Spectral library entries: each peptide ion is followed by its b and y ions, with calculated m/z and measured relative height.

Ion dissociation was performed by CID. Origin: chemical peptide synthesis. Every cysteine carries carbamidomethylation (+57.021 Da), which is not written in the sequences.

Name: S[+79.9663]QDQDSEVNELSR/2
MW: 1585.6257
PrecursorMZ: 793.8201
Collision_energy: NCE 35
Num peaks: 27
262.151 23 y_2
296.064 13 b_2
359.198 1 y_6 2+
375.235 33 y_3
411.091 5 b_3
423.719 3 y_7 2+
467.235 1 y_8 2+
504.278 29 y_4
539.150 12 b_4
588.778 12 y_10 2+
618.321 100 y_5
646.292 17 y_11 2+
654.177 15 b_5
710.321 4 y_12 2+
717.389 56 y_6
741.209 7 b_6
846.432 26 y_7
870.251 5 b_7
933.464 42 y_8
969.320 14 b_8
1048.491 41 y_9
1083.363 5 b_9
1176.549 36 y_10
1212.405 8 b_10
1291.576 20 y_11
1325.489 7 b_11
1412.521 3 b_12

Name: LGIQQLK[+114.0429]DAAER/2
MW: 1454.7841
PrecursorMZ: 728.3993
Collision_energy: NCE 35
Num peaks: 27
284.197 5 b_3
304.162 10 y_2
375.199 18 y_3
412.255 9 b_4
446.236 38 y_4
448.272 1 b_7 2+
458.746 3 y_7 2+
505.785 1 b_8 2+
522.775 4 y_8 2+
540.314 12 b_5
541.304 2 b_9 2+
561.263 63 y_5
586.805 15 y_9 2+
641.344 2 b_11 2+
643.347 33 y_10 2+
653.398 21 b_6
671.857 100 y_11 2+
803.401 65 y_6
895.536 25 b_7
916.485 47 y_7
1010.563 21 b_8
1044.543 42 y_8
1081.600 10 b_9
1152.637 10 b_10
1172.602 9 y_9
1281.680 11 b_11
1285.686 1 y_10

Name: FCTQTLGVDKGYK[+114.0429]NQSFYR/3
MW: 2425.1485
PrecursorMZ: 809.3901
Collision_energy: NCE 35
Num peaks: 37
308.106 12 b_2
338.182 3 y_2
407.696 1 y_6 2+
409.154 3 b_3
485.251 4 y_3
528.765 5 y_7 2+
537.213 4 b_4
572.283 10 y_4
604.292 5 b_11 2+
610.296 6 y_8 2+
638.260 12 b_5
685.824 5 b_12 2+
700.341 6 y_5
702.855 27 y_10 2+
751.344 10 b_6
760.368 31 y_11 2+
814.384 5 y_6
838.413 100 y_13 2+
863.914 4 b_14 2+
894.955 25 y_14 2+
907.434 3 b_8
927.944 4 b_15 2+
945.479 29 y_15 2+
971.460 3 b_16 2+
1009.508 27 y_16 2+
1022.461 3 b_9
1044.994 5 b_17 2+
1056.522 5 y_7
1060.032 55 y_17 2+
1126.526 3 b_18 2+
1140.047 2 y_18 2+
1150.556 2 b_10
1207.578 1 b_11
1219.585 2 y_8
1276.607 5 y_9
1370.641 3 b_12
1404.702 1 y_10